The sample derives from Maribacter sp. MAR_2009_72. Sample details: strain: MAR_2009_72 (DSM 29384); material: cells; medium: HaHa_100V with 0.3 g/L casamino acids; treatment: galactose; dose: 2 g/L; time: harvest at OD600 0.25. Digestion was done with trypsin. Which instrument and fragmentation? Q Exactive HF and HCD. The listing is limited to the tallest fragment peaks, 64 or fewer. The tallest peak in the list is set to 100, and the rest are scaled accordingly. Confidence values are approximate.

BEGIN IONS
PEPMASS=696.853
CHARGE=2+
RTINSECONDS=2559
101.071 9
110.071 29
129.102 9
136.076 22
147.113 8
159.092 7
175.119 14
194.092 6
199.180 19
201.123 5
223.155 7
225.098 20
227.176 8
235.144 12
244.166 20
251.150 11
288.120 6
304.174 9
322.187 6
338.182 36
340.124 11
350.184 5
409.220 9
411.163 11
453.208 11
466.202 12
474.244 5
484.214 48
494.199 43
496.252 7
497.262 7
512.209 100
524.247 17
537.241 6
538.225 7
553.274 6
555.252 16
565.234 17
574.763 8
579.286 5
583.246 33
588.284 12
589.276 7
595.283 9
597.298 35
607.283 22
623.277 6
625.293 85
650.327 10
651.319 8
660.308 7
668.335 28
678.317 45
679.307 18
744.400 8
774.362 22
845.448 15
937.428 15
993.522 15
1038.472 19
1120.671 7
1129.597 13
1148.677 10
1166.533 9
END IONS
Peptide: ILQTYWNQNGR 90%
Calculated mass: 1391.6946 Da
Intensity explained: 16%
Bond coverage: 7 of 10
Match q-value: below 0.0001
Order not shown by the fragments: Q8-G10
Fragment matches: 175.12 (y1), 474.24 (y4), 588.28 (y5), 774.36 (y6), 937.43 (y7), 1038.47 (y8), 1166.53 (y9), 227.18 (b2), 574.76 (y9-H2O^2+), 199.18 (a2), 101.07 (immonium Q), 136.08 (immonium Y), 159.09 (immonium W)